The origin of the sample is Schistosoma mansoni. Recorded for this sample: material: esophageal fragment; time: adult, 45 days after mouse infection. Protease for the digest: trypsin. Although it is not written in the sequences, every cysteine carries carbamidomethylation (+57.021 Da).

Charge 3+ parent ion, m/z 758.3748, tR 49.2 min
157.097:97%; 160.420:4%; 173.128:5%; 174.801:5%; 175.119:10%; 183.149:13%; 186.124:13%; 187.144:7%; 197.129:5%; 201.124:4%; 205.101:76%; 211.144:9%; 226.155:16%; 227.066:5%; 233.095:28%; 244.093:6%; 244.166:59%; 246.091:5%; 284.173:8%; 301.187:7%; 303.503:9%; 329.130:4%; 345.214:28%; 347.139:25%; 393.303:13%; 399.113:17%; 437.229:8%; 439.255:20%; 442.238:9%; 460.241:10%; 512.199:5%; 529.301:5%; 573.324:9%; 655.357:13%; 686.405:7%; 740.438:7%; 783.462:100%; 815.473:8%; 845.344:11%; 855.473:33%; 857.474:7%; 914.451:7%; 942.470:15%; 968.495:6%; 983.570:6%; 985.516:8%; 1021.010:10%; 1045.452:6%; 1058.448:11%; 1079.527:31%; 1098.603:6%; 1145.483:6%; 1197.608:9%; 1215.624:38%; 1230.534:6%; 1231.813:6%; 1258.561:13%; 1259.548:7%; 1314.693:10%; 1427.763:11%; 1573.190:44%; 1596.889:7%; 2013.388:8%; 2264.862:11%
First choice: TMNVNEDRNTDSLPLLDTPK (prob. 0.99)
Mods: none; Calculated mass: 2272.1005 Da; Cleavages seen: 11 of 19; Protein's organism: Schistosoma mansoni; Neutral mass: 2272.103 Da; Order not shown by the fragments: T1-M2, N5-T10, S12-L13, P19-K20
Fragment assignments:
a2 205.101
y2-H2O 226.155
b2 233.095
y2 244.166
b3-H2O 329.130
y3 345.214
b3 347.139
internal-PLLD 439.255
y4 460.241
y5 573.324
y6 686.405
y7 783.462
y16^2 914.451
y9 983.570
y18^2 1021.010
y10 1098.603